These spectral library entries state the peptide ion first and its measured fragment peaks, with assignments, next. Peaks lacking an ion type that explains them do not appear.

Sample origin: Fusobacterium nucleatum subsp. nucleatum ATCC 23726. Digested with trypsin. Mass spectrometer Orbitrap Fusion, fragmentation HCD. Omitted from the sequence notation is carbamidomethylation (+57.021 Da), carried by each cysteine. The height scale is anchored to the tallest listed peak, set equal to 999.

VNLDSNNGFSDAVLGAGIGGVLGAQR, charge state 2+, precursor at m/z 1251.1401
175.119 266 y1
200.140 67 NL-CO internal
201.123 107 LD-CO internal
214.119 236 b2
228.135 72 NL internal
229.093 41 NN internal
229.118 59 LD internal
235.108 41 FS internal
242.150 63 LGA internal
286.153 41 y2-NH3
303.178 69 y2
327.204 50 b3
343.161 78 NLD internal
373.149 36 SNNG internal
374.216 42 y3
431.236 275 y4
442.232 37 b4
527.293 43 y5-NH3
544.321 229 y5
643.392 38 y6
700.410 127 y7
757.433 532 y8
797.341 41 b8-NH3
870.516 118 y9
927.539 592 y10
998.576 236 y11
1055.598 999 y12
1168.681 869 y13
1217.507 47 b12-NH3
1267.750 270 y14
1338.789 201 y15
1453.813 160 y16
1540.846 341 y17
1687.906 61 y18
1744.932 116 y19
1858.987 45 y20
Confidence: very high, 99%

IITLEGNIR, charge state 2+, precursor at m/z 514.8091
102.055 14 imm E
112.087 28 imm R-NH3
157.109 14 y1-H2O
158.093 29 y1-NH3
175.119 181 y1
187.144 178 IT-CO internal
197.129 24 IT-H2O internal
199.181 609 a2
215.139 91 IT internal
227.176 185 b2
228.135 14 NI internal
243.134 21 LE internal
271.177 33 y2-NH3
283.104 19 EGN-H2O internal
285.156 12 GNI internal
288.204 23 y2
301.115 28 EGN internal
310.213 54 b3-H2O
328.224 52 b3
344.181 18 TLE internal
385.220 26 y3-NH3
402.247 12 y3
414.199 16 LEGN internal
442.241 22 y4-NH3
449.262 12 y8-H2O^2+
459.268 281 y4
570.300 28 y5-H2O
571.286 18 y5-NH3
588.311 328 y5
684.367 12 y6-NH3
701.395 230 y6
784.430 29 y7-H2O
785.418 26 y7-NH3
802.442 999 y7
897.515 17 y8-H2O
915.526 89 y8
Confidence: very high, 99%

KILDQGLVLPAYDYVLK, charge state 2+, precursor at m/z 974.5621
242.187 209 b2
260.198 526 y2
355.271 188 b3
470.299 272 b4
522.330 339 y4
637.359 184 y5
768.464 193 b7
800.417 143 y6
867.532 495 b8
968.510 999 y8
980.616 952 b9
1081.593 449 y9
1180.660 255 y10
1350.766 204 y12
1426.797 218 b13
Confidence: very high, 99%

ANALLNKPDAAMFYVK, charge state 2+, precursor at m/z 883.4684
147.113 336 y1
158.092 41 a2
169.061 49 b2-NH3
186.087 490 b2
246.182 180 y2
257.125 999 b3
284.125 97 PDA internal
299.172 108 NAL internal
342.214 153 a4
353.183 49 b4-NH3
355.162 164 PDAA internal
370.209 295 b4
409.245 145 y3
455.299 54 a5
466.267 43 b5-NH3
483.294 57 b5
486.203 128 PDAAM internal
556.314 138 y4
597.301 51 b12-NH3^2+
633.272 137 PDAAMF internal
687.355 92 y5
829.430 93 y7
1041.510 451 y9
1079.587 142 b11
1169.605 88 y10
1210.627 96 b12
1283.647 126 y11
1396.733 77 y12
Confidence: very high, 99%

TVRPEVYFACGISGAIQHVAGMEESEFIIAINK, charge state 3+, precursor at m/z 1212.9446
201.123 637 b2
244.129 403 y2-NH3
261.157 999 y2
357.225 349 b3
374.241 511 y3
445.278 823 y4
558.364 279 y5
804.900 289 b15^2+
845.448 287 b7
994.001 460 b18^2+
1043.538 559 b19^2+
1063.560 368 b9
1079.050 668 b20^2+
1280.609 325 b11
1410.159 500 b26^2+
1480.748 497 b13
1483.696 851 b27^2+
1533.775 401 y14-H2O
1534.775 449 y14-H2O isotope
1608.764 373 b15
1849.934 385 b17
Confidence: very high, 99%